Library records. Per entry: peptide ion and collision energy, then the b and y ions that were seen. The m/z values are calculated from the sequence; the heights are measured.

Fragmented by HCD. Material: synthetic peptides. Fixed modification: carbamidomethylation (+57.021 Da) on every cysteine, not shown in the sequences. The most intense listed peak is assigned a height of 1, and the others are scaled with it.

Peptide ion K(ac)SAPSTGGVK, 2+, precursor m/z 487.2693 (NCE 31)
147.113 : 0.070 y1
246.181 : 0.010 y2
258.145 : 0.270 b2
303.203 : 0.030 y3
323.182 : 0.040 y7^2+
329.182 : 0.250 b3
360.224 : 0.090 y4
461.272 : 0.050 y5
548.304 : 0.090 y6
645.357 : 1.000 y7
716.394 : 0.620 y8
728.357 : 0.020 b8
803.426 : 0.500 y9

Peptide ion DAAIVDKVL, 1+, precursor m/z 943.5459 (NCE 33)
187.071 : 0.120 b2
258.108 : 1.000 b3
359.265 : 0.140 y3
371.193 : 0.720 b4
470.261 : 0.210 b5
474.292 : 0.060 y4
573.361 : 0.090 y5
585.288 : 0.050 b6
812.451 : 0.400 b8

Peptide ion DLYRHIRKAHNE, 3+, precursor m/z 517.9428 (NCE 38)
148.060 : 0.398 y1
229.118 : 0.133 b2
262.103 : 0.410 y2
343.174 : 0.072 b5^2+
392.182 : 0.012 b3
399.162 : 0.096 y3
399.716 : 0.024 b6^2+
434.243 : 0.145 y7^2+
470.199 : 0.024 y4
477.767 : 0.169 b7^2+
502.773 : 0.060 y8^2+
541.815 : 0.241 b8^2+
548.283 : 0.193 b4
577.333 : 0.217 b9^2+
580.823 : 0.157 y9^2+
598.294 : 0.048 y5
645.863 : 1.000 b10^2+
662.355 : 0.072 y10^2+
685.342 : 0.169 b5
702.884 : 0.157 b11^2+
754.395 : 0.024 y6
798.426 : 0.036 b6
954.527 : 0.024 b7
1153.659 : 0.024 b9

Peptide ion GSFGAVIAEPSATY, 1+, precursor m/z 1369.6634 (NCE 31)
182.081 : 0.030 y1
283.129 : 0.110 y2
292.129 : 0.050 b3
349.151 : 0.120 b4
354.166 : 0.060 y3
420.188 : 0.320 b5
519.256 : 0.420 b6
538.251 : 1.000 y5
632.340 : 0.160 b7
667.293 : 0.060 y6
703.377 : 0.140 b8
832.420 : 0.120 b9
851.415 : 0.020 y8
1188.589 : 0.100 b13

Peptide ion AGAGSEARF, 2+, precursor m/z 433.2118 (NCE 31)
129.066 : 0.440 b2
200.103 : 0.060 b3
257.124 : 0.030 b4
305.153 : 0.060 y5^2+
322.187 : 0.040 y2
393.224 : 0.290 y3
522.267 : 0.170 y4
609.299 : 0.300 y5
666.321 : 1.000 y6
737.358 : 0.230 y7
794.379 : 0.320 y8

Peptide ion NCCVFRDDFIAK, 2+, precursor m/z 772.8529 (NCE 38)
147.113 : 0.390 y1
218.150 : 0.550 y2
275.081 : 0.200 b2
331.234 : 0.060 y3
419.178 : 0.020 b6^2+
435.112 : 0.120 b3
478.302 : 0.070 y4
534.205 : 0.190 b8^2+
593.329 : 0.020 y5
607.740 : 0.020 b9^2+
708.356 : 0.020 y6
715.831 : 0.020 y11^2+
837.349 : 0.030 b6
864.457 : 0.020 y7
952.376 : 0.070 b7
1011.526 : 0.060 y8
1067.403 : 1.000 b8
1214.472 : 0.450 b9
1270.625 : 0.090 y10
1327.556 : 0.110 b10
1398.593 : 0.060 b11

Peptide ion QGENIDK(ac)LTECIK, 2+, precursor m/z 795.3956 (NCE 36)
147.113 : 0.500 y1
186.087 : 0.250 b2
260.197 : 0.340 y2
315.130 : 0.350 b3
414.198 : 0.100 b7^2+
420.228 : 0.890 y3
429.173 : 0.120 b4
549.270 : 0.450 y4
650.318 : 1.000 y5
657.284 : 0.080 b6
763.402 : 0.560 y6
933.507 : 0.390 y7
1048.534 : 0.840 y8
1161.618 : 0.150 y9
1275.661 : 0.110 y10

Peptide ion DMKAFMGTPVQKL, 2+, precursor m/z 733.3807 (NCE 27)
132.102 : 0.310 y1
260.197 : 0.860 y2
375.170 : 0.170 b3
388.255 : 0.220 y3
446.207 : 0.750 b4
584.377 : 0.840 y5
593.275 : 0.330 b5
610.347 : 0.840 y11^2+
675.867 : 1.000 y12^2+
742.446 : 0.470 y7
873.486 : 0.490 y8
882.385 : 0.400 b8
1020.555 : 0.750 y9
1078.506 : 0.300 b10
1091.592 : 0.730 y10
1206.565 : 0.510 b11

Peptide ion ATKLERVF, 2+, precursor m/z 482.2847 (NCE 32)
166.086 : 0.120 y1
173.092 : 0.100 b2
265.155 : 0.010 y2
301.187 : 0.020 b3
350.211 : 0.060 b6^2+
396.242 : 0.350 y6^2+
399.745 : 0.020 b7^2+
414.271 : 0.040 b4
421.256 : 0.090 y3
446.766 : 0.150 y7^2+
550.298 : 0.390 y4
663.382 : 1.000 y5
699.415 : 0.020 b6
791.477 : 0.410 y6
892.525 : 0.040 y7

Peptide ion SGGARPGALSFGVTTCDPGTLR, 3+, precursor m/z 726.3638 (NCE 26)
175.119 : 0.100 y1
272.166 : 0.040 y5^2+
409.695 : 0.080 y7^2+
427.728 : 0.090 b10^2+
429.220 : 0.060 b5
460.219 : 0.170 y8^2+
501.262 : 0.050 b11^2+
510.743 : 0.140 y9^2+
529.773 : 0.600 b12^2+
543.325 : 1.000 y5
579.307 : 0.190 b13^2+
629.831 : 0.220 b14^2+
654.332 : 0.080 b8
658.352 : 0.250 y6
662.322 : 0.100 y12^2+
767.416 : 0.230 b9
818.383 : 0.590 y7
854.448 : 0.290 b10
919.430 : 0.520 y8
1001.516 : 0.200 b11
1020.478 : 0.870 y9
1058.538 : 0.530 b12
1119.546 : 0.080 y10
1157.606 : 0.350 b13
1176.568 : 0.170 y11
1258.654 : 0.080 b14